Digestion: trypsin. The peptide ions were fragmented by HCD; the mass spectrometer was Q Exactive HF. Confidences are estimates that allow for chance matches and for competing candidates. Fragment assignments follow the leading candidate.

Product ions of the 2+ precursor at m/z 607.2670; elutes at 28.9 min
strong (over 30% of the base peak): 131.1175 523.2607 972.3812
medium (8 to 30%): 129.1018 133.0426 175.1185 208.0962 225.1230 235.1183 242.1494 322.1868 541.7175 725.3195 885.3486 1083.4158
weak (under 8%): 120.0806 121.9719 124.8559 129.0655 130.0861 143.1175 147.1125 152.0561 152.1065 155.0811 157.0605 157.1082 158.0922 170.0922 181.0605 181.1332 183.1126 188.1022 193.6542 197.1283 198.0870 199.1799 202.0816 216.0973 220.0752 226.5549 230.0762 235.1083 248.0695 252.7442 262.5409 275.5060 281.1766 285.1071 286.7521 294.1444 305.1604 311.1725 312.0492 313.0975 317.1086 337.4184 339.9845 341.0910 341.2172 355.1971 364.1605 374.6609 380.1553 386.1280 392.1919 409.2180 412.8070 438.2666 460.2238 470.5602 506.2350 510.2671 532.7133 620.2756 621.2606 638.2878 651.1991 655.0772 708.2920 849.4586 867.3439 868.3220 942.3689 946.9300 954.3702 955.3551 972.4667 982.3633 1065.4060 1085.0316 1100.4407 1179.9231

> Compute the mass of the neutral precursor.
1212.519 Da, found by subtracting 1.00728 from the m/z and multiplying the difference by 2.

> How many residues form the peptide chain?
Number of residues: 10.

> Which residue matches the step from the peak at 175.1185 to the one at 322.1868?
The spacing comes out at 147.0683. That corresponds to phenylalanine (F), residue mass 147.0684.

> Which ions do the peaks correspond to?
y8	972.3812
y4	523.2607
y6	725.3195
y1	175.1185
b2	242.1494
y7	885.3486
y9-NH3	1083.4158
b2-NH3	225.1230
y9-H2O^2	541.7175
C(cam) immonium	133.0426
y2	322.1868
y5	638.2878
y2-NH3	305.1604
y1-NH3	158.0922
y3	409.2180
y8-H2O	954.3702
y4-NH3	506.2350
SC[Carbamidomethyl] internal	248.0695
F immonium	120.0806
y8-NH3	955.3551
y6-NH3	708.2920
QS-H2O internal	198.0870
y9	1100.4407
NS internal	202.0816
SF internal	235.1083
y3-NH3	392.1919
QS-CO internal	188.1022
DN internal	230.0762
SC[Carbamidomethyl]-CO internal	220.0752
b3-H2O	311.1725
SDN internal	317.1086
QS internal	216.0973
y5-NH3	621.2606
y7-H2O	867.3439
y7-NH3	868.3220
y1-H2O	157.1082
y5-H2O	620.2756

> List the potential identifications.
- LQSC[Carbamidomethyl]SDNSFR 0.99

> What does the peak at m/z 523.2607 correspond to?
The ion y4 accounts for m/z 523.2607: the last 4 residues (NSFR), charge 1+.

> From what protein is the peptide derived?
BH3-interacting domain death agonist (BID, P55957), residues 25 to 34.

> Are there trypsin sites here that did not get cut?
None were missed.

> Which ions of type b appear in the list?
b2.